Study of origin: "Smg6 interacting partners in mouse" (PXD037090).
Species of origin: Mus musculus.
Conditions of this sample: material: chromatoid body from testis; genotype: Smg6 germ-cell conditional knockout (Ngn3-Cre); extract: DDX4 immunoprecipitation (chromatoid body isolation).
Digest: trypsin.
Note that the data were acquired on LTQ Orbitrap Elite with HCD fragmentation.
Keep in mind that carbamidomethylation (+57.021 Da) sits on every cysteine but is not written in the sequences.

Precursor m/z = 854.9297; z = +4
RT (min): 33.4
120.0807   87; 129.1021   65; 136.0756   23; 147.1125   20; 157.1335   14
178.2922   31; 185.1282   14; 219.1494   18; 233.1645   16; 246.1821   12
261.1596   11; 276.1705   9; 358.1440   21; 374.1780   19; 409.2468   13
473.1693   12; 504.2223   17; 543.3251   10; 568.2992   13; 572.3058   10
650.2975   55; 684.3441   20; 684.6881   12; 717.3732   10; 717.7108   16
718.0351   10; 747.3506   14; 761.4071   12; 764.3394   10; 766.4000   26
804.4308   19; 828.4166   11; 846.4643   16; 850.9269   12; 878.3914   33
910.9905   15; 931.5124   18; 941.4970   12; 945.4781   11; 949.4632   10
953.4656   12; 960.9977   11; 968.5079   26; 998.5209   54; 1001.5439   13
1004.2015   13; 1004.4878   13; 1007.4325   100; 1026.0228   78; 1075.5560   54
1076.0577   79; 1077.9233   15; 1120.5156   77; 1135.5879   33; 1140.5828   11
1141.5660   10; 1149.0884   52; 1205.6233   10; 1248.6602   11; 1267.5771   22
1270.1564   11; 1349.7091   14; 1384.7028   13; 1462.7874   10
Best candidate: KFMQDPMEIFVDDETKLTLHGLQQYYVK
Estimated confidence: firm, 99%
PTMs: none | Formula: C156H238N36O46S2 | Calculated mass: 3415.6832 Da | Intensity explained: 81% | Bond coverage: 22 of 27 | Taxon: Mus musculus | Residues whose order the peaks leave open: K1-F2, M3-D5, T15-K16
Peak annotations: 147.1125 is y1, 246.1821 is y2, 409.2468 is y3, 572.3058 is y4, 828.4166 is y6, 941.4970 is y7, 998.5209 is y8, 1135.5879 is y9, 568.2992 is y9²⁺, 1248.6602 is y10, 1349.7091 is y11, 1462.7874 is y12, 846.4643 is y14²⁺, 910.9905 is y15²⁺, 968.5079 is y16²⁺, 1026.0228 is y17²⁺, 684.3441 is y17³⁺, 1075.5560 is y18²⁺, 717.3732 is y18³⁺, 1149.0884 is y19²⁺, 766.4000 is y19³⁺, 1205.6233 is y20²⁺, 1270.1564 is y21²⁺, 276.1705 is b2, 650.2975 is b5, 747.3506 is b6, 374.1780 is b6²⁺, 878.3914 is b7, 1007.4325 is b8, 504.2223 is b8²⁺, 1120.5156 is b9, 1267.5771 is b10, 1141.5660 is b19²⁺, 129.1021 is y1-H2O, 1140.5828 is y19-NH3²⁺, 233.1645 is internal IF-CO, 261.1596 is internal IF, 358.1440 is internal PME, 473.1693 is internal DPME, 120.0807 is immonium F, 136.0756 is immonium Y, 717.7108 is y18³⁺ M+1, 1076.0577 is y18²⁺ M+1